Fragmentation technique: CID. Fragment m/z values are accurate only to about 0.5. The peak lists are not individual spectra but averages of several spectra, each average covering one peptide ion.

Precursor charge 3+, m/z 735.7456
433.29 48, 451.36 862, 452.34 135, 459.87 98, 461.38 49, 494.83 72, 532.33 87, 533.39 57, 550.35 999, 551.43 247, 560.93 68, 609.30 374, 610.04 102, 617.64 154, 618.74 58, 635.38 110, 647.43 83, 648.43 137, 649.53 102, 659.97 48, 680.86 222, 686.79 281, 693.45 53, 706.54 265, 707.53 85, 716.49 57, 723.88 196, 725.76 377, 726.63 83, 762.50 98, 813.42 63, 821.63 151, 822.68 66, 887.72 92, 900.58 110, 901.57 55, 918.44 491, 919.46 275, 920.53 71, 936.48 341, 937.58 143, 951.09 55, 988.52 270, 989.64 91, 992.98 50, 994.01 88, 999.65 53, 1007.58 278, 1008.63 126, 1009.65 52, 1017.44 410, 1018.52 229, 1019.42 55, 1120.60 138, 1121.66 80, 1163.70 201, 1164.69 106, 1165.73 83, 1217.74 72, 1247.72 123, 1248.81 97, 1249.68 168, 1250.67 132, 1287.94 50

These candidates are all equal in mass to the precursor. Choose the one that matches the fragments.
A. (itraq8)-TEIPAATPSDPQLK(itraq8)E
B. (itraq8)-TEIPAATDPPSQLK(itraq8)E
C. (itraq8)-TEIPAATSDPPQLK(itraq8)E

A, that is, (itraq8)-TEIPAATPSDPQLK(itraq8)E. Matched b and y ion counts: 14 for A, 10 for B and 12 for C.

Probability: 99%
Peak identities: 459.87 y5++, 494.83 b7++, 560.93 y7++, 609.30 y8++, 635.38 b10-H2O++, 648.43 b3, 659.97 y9++, 693.45 y3, 813.42 b13++, 821.63 y4, 822.68 y4 isotope, 900.58 y14++ or y5-H2O, 918.44 y5, 919.46 y5 isotope, 988.52 b7, 989.64 b7 isotope, 1120.60 y7, 1121.66 y7 isotope, 1217.74 y8